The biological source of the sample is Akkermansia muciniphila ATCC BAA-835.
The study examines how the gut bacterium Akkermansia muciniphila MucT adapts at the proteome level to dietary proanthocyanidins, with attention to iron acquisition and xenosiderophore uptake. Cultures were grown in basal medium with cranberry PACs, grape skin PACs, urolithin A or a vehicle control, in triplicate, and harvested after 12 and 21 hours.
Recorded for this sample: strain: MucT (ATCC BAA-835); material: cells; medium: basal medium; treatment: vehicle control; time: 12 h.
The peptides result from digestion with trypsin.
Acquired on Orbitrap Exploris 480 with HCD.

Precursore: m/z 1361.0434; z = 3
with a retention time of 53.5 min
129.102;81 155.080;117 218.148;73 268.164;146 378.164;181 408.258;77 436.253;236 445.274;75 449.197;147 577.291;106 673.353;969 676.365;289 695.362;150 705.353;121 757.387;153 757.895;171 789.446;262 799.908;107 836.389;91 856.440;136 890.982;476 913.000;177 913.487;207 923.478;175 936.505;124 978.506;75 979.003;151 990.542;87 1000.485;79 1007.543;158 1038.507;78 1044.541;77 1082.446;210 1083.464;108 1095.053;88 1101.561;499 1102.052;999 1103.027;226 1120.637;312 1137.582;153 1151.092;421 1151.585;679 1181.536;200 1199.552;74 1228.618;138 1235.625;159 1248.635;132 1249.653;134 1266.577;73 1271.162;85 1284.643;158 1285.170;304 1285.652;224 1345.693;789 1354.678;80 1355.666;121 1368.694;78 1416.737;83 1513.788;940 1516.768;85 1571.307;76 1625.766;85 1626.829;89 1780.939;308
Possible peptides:
* VYDAKVLFALPEHDLLMMDVPGLPAPPIDLDSYVQAK [secure, 99%]
Modifications: none
Precursor error: +2.2 ppm
Matched intensity: 69%
Bonds covered: 24 of 36
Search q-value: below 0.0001
Protein match: PDZ/DHR/GLGF domain protein (Amuc_0175, B2ULX5)
Organism: Akkermansia muciniphila
Neutral mass: 4080.108 Da
Order not fixed by the main ion series: V1-D3, P11-D14, M18-D19, P21-L23, L30-D31, S32-Y33, V34-Q35, A36-K37
Explained peaks:
129.102;81(y1-H2O+) 155.080;117(int(PG)) 218.148;73(y2+) 268.164;146(int(PGL)) 378.164;181(b3+) 408.258;77(unassigned) 436.253;236(int(PGLPA)) 445.274;75(y4+) 449.197;147(b4+) 577.291;106(b5+) 673.353;969(y12++) 676.365;289(b6+) 695.362;150(y6+) 705.353;121(int(PEHDLL)) 757.387;153(y14++) 757.895;171(y14++ M+1) 789.446;262(b7+) 799.908;107(b14++) 836.389;91(unassigned) 856.440;136(b15++) 890.982;476(y17++) 913.000;177(b16++) 913.487;207(unassigned) 923.478;175(y8+) 936.505;124(b8+) 978.506;75(b17++) 979.003;151(b17++ M+1) 990.542;87(b9-NH3+) 1000.485;79(unassigned) 1007.543;158(b9+) 1038.507;78(y9+) 1044.541;77(unassigned) 1082.446;210(unassigned) 1083.464;108(unassigned) 1095.053;88(unassigned) 1101.561;499(b19++) 1102.052;999(unassigned) 1103.027;226(unassigned) 1120.637;312(b10+) 1137.582;153(unassigned) 1151.092;421(b20++) 1151.585;679(y10+) 1181.536;200(unassigned) 1199.552;74(unassigned) 1228.618;138(unassigned) 1235.625;159(unassigned) 1248.635;132(y11+) 1249.653;134(unassigned) 1266.577;73(unassigned) 1271.162;85(unassigned) 1284.643;158(b23++) 1285.170;304(unassigned) 1285.652;224(unassigned) 1345.693;789(y12+) 1354.678;80(unassigned) 1355.666;121(unassigned) 1368.694;78(b25++) 1416.737;83(y13+) 1513.788;940(y14+) 1516.768;85(unassigned) 1571.307;76(b29-NH3++) 1625.766;85(unassigned) 1626.829;89(unassigned) 1780.939;308(y17+)